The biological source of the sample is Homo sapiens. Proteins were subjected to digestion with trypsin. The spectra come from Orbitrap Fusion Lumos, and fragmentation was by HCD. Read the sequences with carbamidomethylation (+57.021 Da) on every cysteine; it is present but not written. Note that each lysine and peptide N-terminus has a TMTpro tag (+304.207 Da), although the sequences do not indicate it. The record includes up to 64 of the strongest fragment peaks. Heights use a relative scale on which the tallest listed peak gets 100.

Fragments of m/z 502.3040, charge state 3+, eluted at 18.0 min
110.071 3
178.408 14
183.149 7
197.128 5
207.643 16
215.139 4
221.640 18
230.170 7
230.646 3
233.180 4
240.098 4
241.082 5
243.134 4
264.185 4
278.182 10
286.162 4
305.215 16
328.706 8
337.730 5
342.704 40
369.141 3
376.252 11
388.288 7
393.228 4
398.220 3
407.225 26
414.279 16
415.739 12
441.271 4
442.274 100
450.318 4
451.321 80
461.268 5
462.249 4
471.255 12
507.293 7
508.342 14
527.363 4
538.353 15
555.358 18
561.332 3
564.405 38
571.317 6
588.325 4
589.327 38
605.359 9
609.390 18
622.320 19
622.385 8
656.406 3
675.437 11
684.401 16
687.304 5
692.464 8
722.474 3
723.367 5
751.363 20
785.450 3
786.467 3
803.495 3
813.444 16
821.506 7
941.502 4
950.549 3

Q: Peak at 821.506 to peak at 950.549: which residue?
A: With a residue mass of 129.043, glutamate (E) matches the gap of 129.043.

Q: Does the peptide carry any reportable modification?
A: No, nothing to report.

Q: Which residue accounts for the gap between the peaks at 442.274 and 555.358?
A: Taking the difference yields 113.084, in agreement with leucine or isoleucine (L/I), residue mass 113.084.

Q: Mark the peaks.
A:
442.274	b1
451.321	y1
342.704	b3 2+
564.405	y2
407.225	b4 2+
555.358	b2
221.640	b1 2+
414.279	a1
305.215	tag ion
684.401	b3
813.444	b4
471.255	b5 2+
675.437	y3-NH3
278.182	b2 2+
692.464	y3
821.506	y4
941.502	b5
462.249	b5-H2O 2+
243.134	int(LE)
215.139	int(LE-CO)
527.363	a2
950.549	y5
803.495	y4-H2O
785.450	a4
110.071	imm(H)
398.220	b4-H2O 2+
656.406	a3

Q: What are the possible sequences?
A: HLEEQLK (confidence 99%)

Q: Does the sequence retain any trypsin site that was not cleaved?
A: It has none.

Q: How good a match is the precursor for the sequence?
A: The computed m/z is 502.3042; the error is therefore -0.3 ppm.

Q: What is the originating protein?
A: Structural maintenance of chromosomes protein 5 (SMC5, Q8IY18), residues 654 to 660.